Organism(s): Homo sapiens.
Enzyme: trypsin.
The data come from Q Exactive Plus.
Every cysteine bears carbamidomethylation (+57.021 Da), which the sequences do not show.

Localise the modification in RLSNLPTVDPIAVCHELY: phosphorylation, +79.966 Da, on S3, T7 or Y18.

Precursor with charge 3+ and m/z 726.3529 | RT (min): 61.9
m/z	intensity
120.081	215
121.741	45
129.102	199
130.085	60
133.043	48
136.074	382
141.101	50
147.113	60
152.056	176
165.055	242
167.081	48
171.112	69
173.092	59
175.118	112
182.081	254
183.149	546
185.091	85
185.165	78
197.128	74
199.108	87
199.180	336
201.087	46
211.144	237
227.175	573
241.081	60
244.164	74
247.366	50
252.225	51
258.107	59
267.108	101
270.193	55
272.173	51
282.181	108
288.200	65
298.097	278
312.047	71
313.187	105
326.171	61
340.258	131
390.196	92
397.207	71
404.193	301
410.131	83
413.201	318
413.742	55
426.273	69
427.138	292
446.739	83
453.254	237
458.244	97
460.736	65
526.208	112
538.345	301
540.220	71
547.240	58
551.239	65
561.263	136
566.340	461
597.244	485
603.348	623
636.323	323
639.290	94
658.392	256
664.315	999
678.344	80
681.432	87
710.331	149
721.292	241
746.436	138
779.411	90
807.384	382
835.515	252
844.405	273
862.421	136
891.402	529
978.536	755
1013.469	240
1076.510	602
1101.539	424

Result: site S3, RLS(+79.97)NLPTVDPIAVCHELY. Placement on S3 fits b4 at 551.239 and b5 at 664.315; placement on T7 does not. Putting the modification on S3 matches b5 at 664.315, y7 at 891.402 and b9 at 1076.510; putting it on Y18 does not.

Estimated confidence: 99%
What each peak is: 133.043: imm C(cam), 136.074: imm Y, 182.081: y1, 270.193: b2, 282.181: int(PIA), 326.171: int(DPI), 397.207: int(DPIA), 413.201: int(PTVD), 427.138: int(CHE), 453.254: b4-H3PO4, 526.208: int(VCHE), 540.220: int(CHEL), 551.239: b4, 561.263: y4, 566.340: b5-H3PO4, 636.323: a5, 664.315: b5, 721.292: y5, 844.405: b7-H2O, 862.421: b7, 891.402: y7, 978.536: b9-H3PO4, 1076.510: b9, 1101.539: y9